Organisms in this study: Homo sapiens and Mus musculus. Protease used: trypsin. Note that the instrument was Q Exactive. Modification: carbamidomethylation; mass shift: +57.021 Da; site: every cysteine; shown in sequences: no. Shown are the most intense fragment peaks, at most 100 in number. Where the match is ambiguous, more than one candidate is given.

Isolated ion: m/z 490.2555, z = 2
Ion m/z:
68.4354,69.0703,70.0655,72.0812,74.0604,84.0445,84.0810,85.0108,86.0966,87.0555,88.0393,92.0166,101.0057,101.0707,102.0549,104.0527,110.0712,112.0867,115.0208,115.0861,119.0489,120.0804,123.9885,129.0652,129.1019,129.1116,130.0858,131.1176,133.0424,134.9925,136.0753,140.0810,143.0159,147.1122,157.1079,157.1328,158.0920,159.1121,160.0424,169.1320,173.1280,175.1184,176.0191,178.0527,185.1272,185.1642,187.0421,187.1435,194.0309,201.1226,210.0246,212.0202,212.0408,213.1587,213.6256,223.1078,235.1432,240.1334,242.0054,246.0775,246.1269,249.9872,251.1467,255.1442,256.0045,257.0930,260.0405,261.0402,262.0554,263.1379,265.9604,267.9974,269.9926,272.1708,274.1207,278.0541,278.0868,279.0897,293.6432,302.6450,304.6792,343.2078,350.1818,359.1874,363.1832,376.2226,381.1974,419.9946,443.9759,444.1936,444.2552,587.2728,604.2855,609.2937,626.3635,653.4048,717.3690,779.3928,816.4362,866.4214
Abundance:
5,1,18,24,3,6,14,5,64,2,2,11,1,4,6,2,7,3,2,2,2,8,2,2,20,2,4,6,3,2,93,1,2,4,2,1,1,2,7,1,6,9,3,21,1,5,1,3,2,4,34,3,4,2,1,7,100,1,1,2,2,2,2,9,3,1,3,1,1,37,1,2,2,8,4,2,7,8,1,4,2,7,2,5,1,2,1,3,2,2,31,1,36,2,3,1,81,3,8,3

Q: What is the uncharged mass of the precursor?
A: Multiplying (m/z − 1.00728) by 2 gives a neutral mass of 978.496 Da.

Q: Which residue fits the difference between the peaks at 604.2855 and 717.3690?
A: Gap of 113.0835 observed, consistent with residue mass 113.0841 for leucine or isoleucine (L/I).

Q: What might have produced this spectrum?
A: YVLCTAPR - 99%

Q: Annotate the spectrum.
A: {"70.0655": "P immonium", "72.0812": "V immonium", "74.0604": "T immonium", "86.0966": "L/I immonium", "112.0867": "R-NH3 immonium", "129.1116": "R immonium", "133.0424": "C(cam) immonium", "136.0753": "Y immonium", "157.1079": "y1-H2O", "158.0920": "y1-NH3", "175.1184": "y1", "185.1642": "int VL-CO", "213.1587": "int VL", "213.6256": "y4-H2O²⁺", "235.1432": "a2", "246.1269": "int LC-CO", "255.1442": "y2-NH3", "263.1379": "b2", "272.1708": "y2", "274.1207": "int LC", "293.6432": "y5-H2O²⁺", "302.6450": "y5²⁺", "343.2078": "y3", "350.1818": "y6-H2O²⁺", "359.1874": "y6²⁺", "376.2226": "b3", "444.2552": "y4", "604.2855": "y5", "717.3690": "y6", "816.4362": "y7"}